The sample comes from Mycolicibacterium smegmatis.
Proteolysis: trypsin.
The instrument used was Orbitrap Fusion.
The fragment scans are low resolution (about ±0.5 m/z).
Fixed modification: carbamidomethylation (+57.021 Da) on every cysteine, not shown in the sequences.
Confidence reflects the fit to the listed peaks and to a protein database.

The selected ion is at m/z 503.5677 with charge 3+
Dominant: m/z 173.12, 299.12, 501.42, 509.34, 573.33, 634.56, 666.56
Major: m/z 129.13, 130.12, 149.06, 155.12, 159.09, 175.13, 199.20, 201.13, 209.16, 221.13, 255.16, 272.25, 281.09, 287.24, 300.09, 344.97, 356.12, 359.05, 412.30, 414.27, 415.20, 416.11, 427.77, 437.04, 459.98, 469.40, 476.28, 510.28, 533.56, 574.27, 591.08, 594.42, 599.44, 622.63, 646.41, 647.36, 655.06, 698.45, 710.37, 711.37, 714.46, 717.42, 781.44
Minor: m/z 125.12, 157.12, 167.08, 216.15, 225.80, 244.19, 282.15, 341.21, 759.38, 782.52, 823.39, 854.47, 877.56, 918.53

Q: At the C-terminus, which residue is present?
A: The residue is arginine (R).

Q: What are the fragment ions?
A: 175.13 [y1 +R], 272.25 [y2 +P], 476.28 [y4 +GM(ox)], 573.33 [y5 +P], 287.24 [y5²⁺], 710.37 [y6 +H], 781.44 [y7 +A], 918.53 [y8 +H], 459.98 [y8²⁺], 533.56 [y9²⁺ +M(ox)], 655.06 [y11²⁺ +GW], 437.04 [y11³⁺], 698.45 [y12²⁺ +S], 201.13 [b2 +LS], 591.08 [b5 +GWM(ox)], 157.12 [y1-H2O], 173.12 [a2], 159.09 [W immonium], 574.27 [y5 iso1], 711.37 [y6 iso1], 782.52 [y7 iso1]

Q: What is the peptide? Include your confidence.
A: LSGWM(ox)HAHPGM(ox)PR
Estimated confidence: 0.99

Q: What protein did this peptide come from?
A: Non-ribosomal peptide synthetase (mps1, Q3L892), residues 2230 to 2242 (other genes whose proteins hold it: 1).